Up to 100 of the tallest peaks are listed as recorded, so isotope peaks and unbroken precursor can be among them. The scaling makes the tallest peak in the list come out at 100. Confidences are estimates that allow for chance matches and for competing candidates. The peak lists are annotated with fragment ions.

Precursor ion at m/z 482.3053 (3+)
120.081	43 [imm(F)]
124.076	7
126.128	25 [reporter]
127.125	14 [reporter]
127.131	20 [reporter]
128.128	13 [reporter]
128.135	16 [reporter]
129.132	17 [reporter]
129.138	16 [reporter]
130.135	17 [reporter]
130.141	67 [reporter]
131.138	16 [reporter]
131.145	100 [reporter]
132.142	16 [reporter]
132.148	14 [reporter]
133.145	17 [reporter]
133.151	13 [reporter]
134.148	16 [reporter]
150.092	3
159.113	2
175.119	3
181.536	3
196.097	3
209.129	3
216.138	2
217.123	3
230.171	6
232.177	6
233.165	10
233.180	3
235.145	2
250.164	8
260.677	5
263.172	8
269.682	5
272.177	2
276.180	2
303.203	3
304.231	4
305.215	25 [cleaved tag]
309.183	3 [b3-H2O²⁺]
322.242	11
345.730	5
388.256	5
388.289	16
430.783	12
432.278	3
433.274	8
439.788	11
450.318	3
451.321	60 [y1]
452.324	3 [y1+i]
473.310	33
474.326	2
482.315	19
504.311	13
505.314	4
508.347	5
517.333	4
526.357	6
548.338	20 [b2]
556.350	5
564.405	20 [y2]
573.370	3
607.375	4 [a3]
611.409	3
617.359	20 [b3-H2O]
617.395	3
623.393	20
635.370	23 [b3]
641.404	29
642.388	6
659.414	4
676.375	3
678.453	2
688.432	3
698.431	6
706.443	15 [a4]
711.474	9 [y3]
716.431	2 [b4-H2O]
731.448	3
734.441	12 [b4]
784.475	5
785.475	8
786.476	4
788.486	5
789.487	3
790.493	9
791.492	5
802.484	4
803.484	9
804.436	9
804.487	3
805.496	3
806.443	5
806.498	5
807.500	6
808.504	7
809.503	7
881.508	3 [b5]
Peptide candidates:
1. K[TMTpro]DSVFIK[TMTpro] (70%)

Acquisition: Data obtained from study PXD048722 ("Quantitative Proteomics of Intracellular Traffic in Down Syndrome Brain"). The sample was sourced from Mus musculus. Recorded for this sample: strain: Ts65Dn x B6C3F1 offspring; material: cerebral cortex synaptic fraction; extract: Triton-insoluble synaptic fraction. Proteolysis was carried out with trypsin. MS instrument: Orbitrap Fusion.